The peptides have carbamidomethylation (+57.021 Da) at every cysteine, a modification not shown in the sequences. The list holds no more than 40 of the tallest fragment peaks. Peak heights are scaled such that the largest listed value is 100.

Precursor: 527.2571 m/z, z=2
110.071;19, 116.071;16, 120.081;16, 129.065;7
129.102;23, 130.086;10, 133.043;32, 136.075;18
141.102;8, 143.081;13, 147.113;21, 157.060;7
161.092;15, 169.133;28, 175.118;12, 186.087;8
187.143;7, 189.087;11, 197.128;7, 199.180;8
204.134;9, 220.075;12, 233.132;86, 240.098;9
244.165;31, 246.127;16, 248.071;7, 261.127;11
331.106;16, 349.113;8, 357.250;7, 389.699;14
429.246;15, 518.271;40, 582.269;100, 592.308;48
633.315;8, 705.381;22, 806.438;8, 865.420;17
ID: CSTIM(+15.99)LQGK
Confidence: fairly confident, 90%
Other possibilities: STCIYGGAPK - doubtful, 5%
More than one peptide fits the precursor and some of the fragments.
PTMs: oxidation on M5; Mass error: +0.2 ppm; Share of listed intensity explained: 28%; Backbone bonds with an ion: 5 of 8; Protein: Sodium/potassium-transporting ATPase subunit alpha (atp1a3b, Q4KMK4); Position in protein: 518-526; Protein's organism: Danio rerio; Residues the ladder does not order: C1-S2, M5-Q7
Peak assignments (first sequence): {"129.10": "y1-H2O", "130.09": "y1-NH3", "133.04": "a1", "147.11": "y1", "204.13": "y2", "220.08": "a2", "248.07": "b2", "331.11": "b3-H2O", "349.11": "b3", "592.31": "y5", "705.38": "y6", "806.44": "y7"}

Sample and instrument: Sample origin: Danio rerio. enzyme=trypsin. Analysis was carried out on Q Exactive. Multiply charged fragments may be listed at their singly charged m/z, since the data were charge-deconvoluted.